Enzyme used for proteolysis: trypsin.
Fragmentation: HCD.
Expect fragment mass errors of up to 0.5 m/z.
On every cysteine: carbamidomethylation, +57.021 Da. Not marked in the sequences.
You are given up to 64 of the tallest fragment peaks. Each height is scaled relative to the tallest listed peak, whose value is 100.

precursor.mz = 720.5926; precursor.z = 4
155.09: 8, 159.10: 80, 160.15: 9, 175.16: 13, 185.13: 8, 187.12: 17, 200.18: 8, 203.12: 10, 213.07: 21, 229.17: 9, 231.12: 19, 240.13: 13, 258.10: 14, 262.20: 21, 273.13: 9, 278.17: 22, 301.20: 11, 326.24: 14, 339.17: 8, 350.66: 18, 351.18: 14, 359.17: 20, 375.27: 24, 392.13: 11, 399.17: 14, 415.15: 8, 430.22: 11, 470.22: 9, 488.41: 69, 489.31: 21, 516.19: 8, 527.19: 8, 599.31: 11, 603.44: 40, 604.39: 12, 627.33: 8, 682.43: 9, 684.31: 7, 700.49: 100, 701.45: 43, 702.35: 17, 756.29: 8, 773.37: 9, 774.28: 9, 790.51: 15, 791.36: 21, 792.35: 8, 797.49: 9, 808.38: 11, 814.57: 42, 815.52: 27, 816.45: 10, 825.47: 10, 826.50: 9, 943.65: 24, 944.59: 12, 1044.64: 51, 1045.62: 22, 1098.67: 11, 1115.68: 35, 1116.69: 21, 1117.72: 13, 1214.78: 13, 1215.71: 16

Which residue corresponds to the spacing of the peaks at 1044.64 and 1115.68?
Spacing 71.04 -> alanine (A), residue mass 71.04.

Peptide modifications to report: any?
No.

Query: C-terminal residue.
R, that is, arginine.

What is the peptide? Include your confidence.
1. YNNWETIEAWTEQVATENPDLISR	secure

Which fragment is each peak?
159.10 → immonium W
175.16 → y1
262.20 → y2
278.17 → b2
375.27 → y3
392.13 → b3
488.41 → y4
489.31 → y4 iso1
603.44 → y5
604.39 → y5 iso1
682.43 → y6-H2O
700.49 → y6
701.45 → y6 iso1
791.36 → b6-NH3
792.35 → b6-NH3 iso1
797.49 → y7-NH3
808.38 → b6
814.57 → y7
815.52 → y7 iso1
943.65 → y8
944.59 → y8 iso1
1044.64 → y9
1045.62 → y9 iso1
1098.67 → y10-NH3
1115.68 → y10
1116.69 → y10 iso1
1214.78 → y11

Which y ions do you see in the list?
y1, y2, y3, y4, y5, y6, y7, y8, y9, y10 and y11.

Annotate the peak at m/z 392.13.
The identity of the m/z 392.13 peak is b3: the first 3 residues (YNN), charge 1+.

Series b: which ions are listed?
b2, b3 and b6.

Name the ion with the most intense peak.
m/z 700.49 is identified as y6, representing the last 6 residues (PDLISR), charge 1+.